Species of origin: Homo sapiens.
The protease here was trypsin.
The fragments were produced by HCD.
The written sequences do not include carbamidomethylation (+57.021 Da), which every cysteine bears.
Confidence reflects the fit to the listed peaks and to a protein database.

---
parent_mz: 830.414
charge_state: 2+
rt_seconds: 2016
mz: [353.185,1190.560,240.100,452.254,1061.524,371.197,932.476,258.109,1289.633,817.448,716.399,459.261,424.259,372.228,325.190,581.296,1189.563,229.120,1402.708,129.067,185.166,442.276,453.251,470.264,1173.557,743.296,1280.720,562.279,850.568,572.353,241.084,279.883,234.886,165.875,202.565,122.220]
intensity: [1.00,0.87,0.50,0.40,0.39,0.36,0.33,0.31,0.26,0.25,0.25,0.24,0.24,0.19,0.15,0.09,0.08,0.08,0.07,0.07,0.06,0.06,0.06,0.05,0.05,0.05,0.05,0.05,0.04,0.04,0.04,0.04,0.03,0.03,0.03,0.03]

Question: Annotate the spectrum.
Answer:
y4: 372.228
y5: 459.261
y6: 572.353
y8: 716.399
y9: 817.448
y10: 932.476
y11: 1061.524
y12: 1190.560
y13: 1289.633
y14: 1402.708
b2: 258.109
b3: 371.197
b4: 470.264
b2-18: 240.100
b2-17: 241.084
b3-18: 353.185
b4-18: 452.254
b5-18: 581.296
internal-VE: 229.120

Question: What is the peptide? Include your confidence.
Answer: EQLVEEN[Deamidated]TGSLSGPAK
Confidence in the match: confident